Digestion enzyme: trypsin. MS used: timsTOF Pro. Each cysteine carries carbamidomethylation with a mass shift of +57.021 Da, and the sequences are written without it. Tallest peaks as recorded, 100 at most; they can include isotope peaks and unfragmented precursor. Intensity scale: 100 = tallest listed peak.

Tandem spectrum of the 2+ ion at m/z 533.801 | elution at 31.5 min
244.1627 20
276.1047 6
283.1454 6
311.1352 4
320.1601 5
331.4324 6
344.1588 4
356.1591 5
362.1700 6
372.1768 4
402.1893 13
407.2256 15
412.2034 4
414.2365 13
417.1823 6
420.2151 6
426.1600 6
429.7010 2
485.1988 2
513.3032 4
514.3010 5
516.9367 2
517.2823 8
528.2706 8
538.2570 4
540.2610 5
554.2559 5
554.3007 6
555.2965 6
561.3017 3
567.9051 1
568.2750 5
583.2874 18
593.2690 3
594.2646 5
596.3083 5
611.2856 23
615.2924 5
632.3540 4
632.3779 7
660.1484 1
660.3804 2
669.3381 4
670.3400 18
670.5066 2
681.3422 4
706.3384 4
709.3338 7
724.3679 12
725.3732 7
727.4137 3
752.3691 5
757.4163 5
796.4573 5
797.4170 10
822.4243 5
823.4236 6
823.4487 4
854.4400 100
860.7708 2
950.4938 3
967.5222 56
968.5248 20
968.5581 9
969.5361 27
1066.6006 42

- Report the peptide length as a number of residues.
  9 residues in total.

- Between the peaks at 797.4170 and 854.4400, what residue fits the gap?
  The residue matching the gap of 57.0230 is glycine (G), residue mass 57.0215.

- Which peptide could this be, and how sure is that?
  VLGKDFYPK (99%)

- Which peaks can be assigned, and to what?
  244.1627 y2 | 407.2256 y3 | 554.3007 y4 | 797.4170 y6 | 854.4400 y7 | 967.5222 y8 | 513.3032 b5 | 660.3804 b6 | 823.4236 b7 | 950.4938 y8-NH3 | 632.3779 a6 | 414.2365 int LGKD | 554.2559 int KDFY | 968.5248 y8 M+1